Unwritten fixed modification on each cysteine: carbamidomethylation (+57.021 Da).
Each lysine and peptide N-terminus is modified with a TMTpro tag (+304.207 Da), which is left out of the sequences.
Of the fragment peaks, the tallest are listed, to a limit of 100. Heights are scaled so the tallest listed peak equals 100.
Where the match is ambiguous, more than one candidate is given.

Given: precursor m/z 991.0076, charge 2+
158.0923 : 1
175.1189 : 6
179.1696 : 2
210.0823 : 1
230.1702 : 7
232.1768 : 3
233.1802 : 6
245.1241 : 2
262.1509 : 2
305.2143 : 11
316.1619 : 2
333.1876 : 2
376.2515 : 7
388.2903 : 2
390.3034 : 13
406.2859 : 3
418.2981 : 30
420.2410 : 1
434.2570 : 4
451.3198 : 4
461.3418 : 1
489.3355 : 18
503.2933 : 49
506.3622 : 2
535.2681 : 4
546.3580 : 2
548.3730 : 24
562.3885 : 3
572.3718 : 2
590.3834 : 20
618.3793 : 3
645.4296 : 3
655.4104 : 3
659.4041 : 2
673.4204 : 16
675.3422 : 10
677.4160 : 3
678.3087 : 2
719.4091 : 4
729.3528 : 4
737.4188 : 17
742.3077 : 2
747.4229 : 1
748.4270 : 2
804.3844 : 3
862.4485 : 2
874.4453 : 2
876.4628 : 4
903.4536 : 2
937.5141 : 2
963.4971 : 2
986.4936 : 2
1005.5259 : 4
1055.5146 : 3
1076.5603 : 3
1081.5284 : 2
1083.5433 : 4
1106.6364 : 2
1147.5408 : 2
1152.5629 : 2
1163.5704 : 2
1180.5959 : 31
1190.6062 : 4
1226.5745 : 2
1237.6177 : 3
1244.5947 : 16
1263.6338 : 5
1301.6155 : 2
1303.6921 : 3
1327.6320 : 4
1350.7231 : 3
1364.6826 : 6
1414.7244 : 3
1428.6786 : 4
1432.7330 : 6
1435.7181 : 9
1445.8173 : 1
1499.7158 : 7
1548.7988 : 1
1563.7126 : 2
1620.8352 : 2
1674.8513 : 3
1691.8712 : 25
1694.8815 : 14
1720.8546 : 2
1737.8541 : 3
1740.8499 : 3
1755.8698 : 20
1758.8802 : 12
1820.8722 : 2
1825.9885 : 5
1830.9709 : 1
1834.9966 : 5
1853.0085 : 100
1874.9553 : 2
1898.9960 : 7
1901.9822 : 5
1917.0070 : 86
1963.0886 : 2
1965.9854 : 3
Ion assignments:
- y1 +R, 175.1189
- y2 +S, 262.1509
- y3 +A, 333.1876
- y5 +GL, 503.2933
- y7 +GD, 675.3422
- y8 +E, 804.3844
- y9 +V, 903.4536
- y11 +PM[Oxidation], 1147.5408
- y12 +P, 1244.5947
- y15 +ATM[Oxidation], 1563.7126
- b1 +L, 418.2981
- b2 +A, 489.3355
- b3 +T, 590.3834
- b4 +M[Oxidation], 737.4188
- y1-NH3, 158.0923
- y2-NH3, 245.1241
- y3-NH3, 316.1619
- y10-CH4SO, 986.4936
- y11-CH4SO, 1083.5433
- y12-CH4SO, 1180.5959
- y12-H2O, 1226.5745
- y13-CH4SO, 1327.6320
- y14-CH4SO, 1428.6786
- y15-CH4SO, 1499.7158
- b3-H2O, 572.3718
- b4-CH4SO, 673.4204
- b4-H2O, 719.4091
- b11-CH4SO, 1414.7244
- a1, 390.3034
- a2, 461.3418
- a3, 562.3885
- tag ion, 305.2143
Putative peptide: LATM[Oxidation]PPM[Oxidation]VEGDGLASR (confidence 99%)
Chemical formula: C77[13C]7H142N20[15N]2O28S2; Calculated mass: 1979.9981 Da; Mass error: +1.3 ppm; Share of listed intensity explained: 38%; Backbone bonds with an ion: 12 of 15; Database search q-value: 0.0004; Observed mass: 1980.001 Da

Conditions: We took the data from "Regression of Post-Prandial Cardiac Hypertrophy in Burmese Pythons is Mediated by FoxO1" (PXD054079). Sample source (organism): Python bivittatus. Conditions of this sample: material: heart ventricle tissue; mixed: pooled feeding timepoints (TMT multiplex). The proteins underwent trypsin digestion. Instrument for these spectra: Q Exactive HF-X. Processing: isotope clusters collapsed and converted to charge 1; other peaks left as measured.